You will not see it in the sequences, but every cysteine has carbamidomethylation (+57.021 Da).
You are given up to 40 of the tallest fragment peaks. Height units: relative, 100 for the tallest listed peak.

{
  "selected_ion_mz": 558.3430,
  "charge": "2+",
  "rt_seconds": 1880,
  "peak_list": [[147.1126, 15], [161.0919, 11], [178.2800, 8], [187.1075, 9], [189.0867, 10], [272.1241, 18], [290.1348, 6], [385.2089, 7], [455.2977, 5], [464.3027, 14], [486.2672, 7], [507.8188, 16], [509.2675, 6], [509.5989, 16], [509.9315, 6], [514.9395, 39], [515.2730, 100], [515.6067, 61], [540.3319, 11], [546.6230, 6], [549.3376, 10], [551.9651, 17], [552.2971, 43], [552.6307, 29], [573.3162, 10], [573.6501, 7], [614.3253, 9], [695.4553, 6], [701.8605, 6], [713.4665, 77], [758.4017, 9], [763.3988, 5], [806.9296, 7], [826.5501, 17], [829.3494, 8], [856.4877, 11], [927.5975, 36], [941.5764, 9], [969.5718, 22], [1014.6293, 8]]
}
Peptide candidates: {"TSTLPRISLK": "99%"}
Calculated mass: 1114.6710 Da | Mass error: +0.4 ppm | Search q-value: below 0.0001 | Protein match: Breast cancer type 2 susceptibility protein (BRCA2, P51587) | Protein positions: 2515-2524 | Precursor neutral mass: 1114.671 Da | Residues the ladder does not order: P5-S8
Peak annotations:
y1 147.1126
y6 713.4665
y7 826.5501
y8 927.5975
y8²⁺ 464.3027
y9 1014.6293
y9²⁺ 507.8188
b2 189.0867
b3 290.1348
b8 856.4877
b9 969.5718
y6-H2O 695.4553
y8-H2O²⁺ 455.2977
b3-H2O 272.1241
b4-H2O 385.2089
a2 161.0919
a9 941.5764
prec-H2O²⁺ 549.3376

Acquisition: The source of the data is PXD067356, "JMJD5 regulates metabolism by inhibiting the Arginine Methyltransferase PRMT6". Species in the dataset: Homo sapiens and Mus musculus. Experimental condition: genotype: JMJD5 wild type. The proteins had been digested by trypsin. Run on Orbitrap Fusion Lumos, fragmented with HCD.